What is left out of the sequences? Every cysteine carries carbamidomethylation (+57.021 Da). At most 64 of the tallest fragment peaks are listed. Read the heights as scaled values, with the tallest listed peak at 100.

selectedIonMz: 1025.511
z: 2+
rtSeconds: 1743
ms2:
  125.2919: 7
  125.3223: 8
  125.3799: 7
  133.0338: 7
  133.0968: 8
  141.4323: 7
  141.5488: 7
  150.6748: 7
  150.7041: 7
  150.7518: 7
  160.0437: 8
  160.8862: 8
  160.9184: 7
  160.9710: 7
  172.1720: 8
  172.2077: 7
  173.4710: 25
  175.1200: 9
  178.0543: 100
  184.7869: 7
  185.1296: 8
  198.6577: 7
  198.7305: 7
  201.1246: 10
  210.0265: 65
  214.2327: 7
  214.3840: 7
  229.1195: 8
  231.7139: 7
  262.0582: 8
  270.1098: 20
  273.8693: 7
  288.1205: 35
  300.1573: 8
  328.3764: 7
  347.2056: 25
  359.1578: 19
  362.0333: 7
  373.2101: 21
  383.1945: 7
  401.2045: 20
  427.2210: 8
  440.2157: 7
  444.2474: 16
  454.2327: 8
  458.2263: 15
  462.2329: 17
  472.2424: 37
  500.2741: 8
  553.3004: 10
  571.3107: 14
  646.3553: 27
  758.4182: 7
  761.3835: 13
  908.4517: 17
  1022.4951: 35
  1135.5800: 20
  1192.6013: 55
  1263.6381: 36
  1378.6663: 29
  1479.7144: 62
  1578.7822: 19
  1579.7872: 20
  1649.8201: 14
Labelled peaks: y1 +R 175.1200, y3 +TA 347.2056, y4 +D 462.2329, y6 +AI 646.3553, y7 +D 761.3835, y8 +F 908.4517, y9 +N 1022.4951, y10 +L 1135.5800, y11 +G 1192.6013, y12 +A 1263.6381, y13 +D 1378.6663, y14 +T 1479.7144, y15 +V 1578.7822, y16 +A 1649.8201, b3 +ATD 288.1205, b4 +I 401.2045, b5 +A 472.2424, b6 +V 571.3107, b3-H2O 270.1098, b4-H2O 383.1945, b5-H2O 454.2327, b6-H2O 553.3004, a4 373.2101, a5 444.2474, IA internal 185.1296, VT internal 201.1246, DI internal 229.1195, DIA internal 300.1573, y15 13C 1579.7872
Putative peptide: ATDIAVTDAGLNFDAIDTAR (confidence 0.99)
Formula: C87H140N24O33
Theoretical neutral mass: 2049.0015 Da
Share of listed intensity explained: 58%
Protein match: 3-oxoacyl-[acyl-carrier-protein] synthase 2 (fabF, Q1PYH6)
Residues: 82-101
Taxon: Kuenenia stuttgartiensis
Precursor neutral mass: 2049.007 Da
Order not shown by the fragments: A1-D3, A15-I16, T18-A19

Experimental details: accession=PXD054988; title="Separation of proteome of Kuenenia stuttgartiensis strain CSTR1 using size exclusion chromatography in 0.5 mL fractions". Derived from Candidatus Kuenenia stuttgartensis. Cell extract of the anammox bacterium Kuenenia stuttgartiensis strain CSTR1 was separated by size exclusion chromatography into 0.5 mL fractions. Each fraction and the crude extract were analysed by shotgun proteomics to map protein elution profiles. Sample conditions: run type: fraction series; strain: CSTR1; material: cell extract; extract: size exclusion fraction F17 (0.5 mL); fraction: F17. The protease here was trypsin. Instrument = Orbitrap Fusion; fragmentation = HCD.